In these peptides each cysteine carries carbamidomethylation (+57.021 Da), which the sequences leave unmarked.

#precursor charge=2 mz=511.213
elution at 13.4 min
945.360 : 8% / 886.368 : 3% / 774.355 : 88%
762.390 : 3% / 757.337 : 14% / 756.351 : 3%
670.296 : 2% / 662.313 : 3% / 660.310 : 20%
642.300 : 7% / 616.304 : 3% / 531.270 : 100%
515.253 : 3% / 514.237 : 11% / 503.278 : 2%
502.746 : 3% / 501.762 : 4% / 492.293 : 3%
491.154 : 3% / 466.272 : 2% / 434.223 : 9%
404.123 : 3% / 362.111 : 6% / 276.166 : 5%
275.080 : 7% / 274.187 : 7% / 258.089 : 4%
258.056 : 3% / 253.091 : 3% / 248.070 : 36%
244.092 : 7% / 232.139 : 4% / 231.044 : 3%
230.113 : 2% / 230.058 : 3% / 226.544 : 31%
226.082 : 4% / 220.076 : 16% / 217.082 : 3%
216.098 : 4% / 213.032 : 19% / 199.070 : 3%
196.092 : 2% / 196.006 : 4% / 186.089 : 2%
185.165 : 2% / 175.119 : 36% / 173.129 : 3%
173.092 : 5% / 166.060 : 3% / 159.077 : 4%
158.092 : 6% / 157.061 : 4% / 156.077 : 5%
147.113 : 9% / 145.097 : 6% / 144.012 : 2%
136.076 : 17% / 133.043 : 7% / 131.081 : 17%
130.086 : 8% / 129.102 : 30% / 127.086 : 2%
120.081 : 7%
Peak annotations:
C(cam) immonium: 133.043
y1-NH3: 158.092
y1: 175.119
int(NE-CO): 216.098
a2: 220.076
int(NE-H2O): 226.082
b2-H2O: 230.058
int(NE): 244.092
b2: 248.070
int(PC): 258.089
y2: 274.187
int(CN): 275.080
b3: 362.111
int(CNE): 404.123
b4: 491.154
y4: 531.270
y5-H2O: 642.300
y5: 660.310
y6-H2O: 756.351
y6: 774.355
Top candidate: SCNEPCVR
Assignment confidence: near certain, 99%
PTMs: only the fixed ones; Neutral mass: 1020.411 Da; Residues the ladder does not order: S1-C2, P5-C6

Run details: Conditions of this sample: material: tomb wall material. The protease here was trypsin. Recorded on Orbitrap Exploris 480.